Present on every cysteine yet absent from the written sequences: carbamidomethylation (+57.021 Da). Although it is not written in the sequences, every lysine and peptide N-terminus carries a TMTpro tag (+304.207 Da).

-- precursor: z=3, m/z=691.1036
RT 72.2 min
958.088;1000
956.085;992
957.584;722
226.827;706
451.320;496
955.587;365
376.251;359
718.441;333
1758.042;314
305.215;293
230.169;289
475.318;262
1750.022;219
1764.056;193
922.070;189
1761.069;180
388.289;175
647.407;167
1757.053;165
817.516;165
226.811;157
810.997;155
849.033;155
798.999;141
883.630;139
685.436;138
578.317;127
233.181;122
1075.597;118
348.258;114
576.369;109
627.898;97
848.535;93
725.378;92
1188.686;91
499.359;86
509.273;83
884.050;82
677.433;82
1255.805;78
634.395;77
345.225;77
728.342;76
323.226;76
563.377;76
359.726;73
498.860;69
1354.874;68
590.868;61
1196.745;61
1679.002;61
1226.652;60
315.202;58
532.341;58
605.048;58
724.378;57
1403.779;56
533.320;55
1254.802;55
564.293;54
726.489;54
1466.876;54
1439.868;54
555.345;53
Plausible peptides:
- SLAALGEELKK, probability 0.99
PTMs: only the fixed ones
Molecular formula: C75[13C]21H166N16[15N]6O26
Theoretical neutral mass: 2070.2870 Da
Precursor error: +0.9 ppm
Matched intensity: 20%
From protein: Ribosome-recycling factor (frr, A0A150WQ17)
Position in protein: 17-27
Species: Bdellovibrio bacteriovorus
Precursor neutral mass: 2070.289 Da
Annotated peaks:
- 305.22: whole tag
- 451.32: y1
- 498.86: y3(2+)
- 563.38: y4(2+)
- 576.37: b3
- 627.90: y5(2+)
- 647.41: b4
- 685.44: precursor-NH3(3+)
- 811.00: b10(2+)
- 817.52: b6
- 883.63: y2
- 1075.60: b8
- 1188.69: b9
- 1254.80: y5
- 1255.81: y5+i

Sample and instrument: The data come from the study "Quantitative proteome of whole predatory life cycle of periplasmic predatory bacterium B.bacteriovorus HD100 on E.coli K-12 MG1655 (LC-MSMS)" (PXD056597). Organism: Bdellovibrio bacteriovorus HD100. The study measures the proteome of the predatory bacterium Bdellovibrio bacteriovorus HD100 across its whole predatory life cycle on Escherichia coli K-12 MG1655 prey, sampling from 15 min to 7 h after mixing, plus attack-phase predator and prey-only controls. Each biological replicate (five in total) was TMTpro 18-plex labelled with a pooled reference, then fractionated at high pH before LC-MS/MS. Sample conditions: strain: HD100 and K-12 MG1655; material: cell pellet; genotype: wild type; medium: Ca/HEPES buffer. Enzyme: trypsin. Instrument used: Orbitrap Fusion Lumos.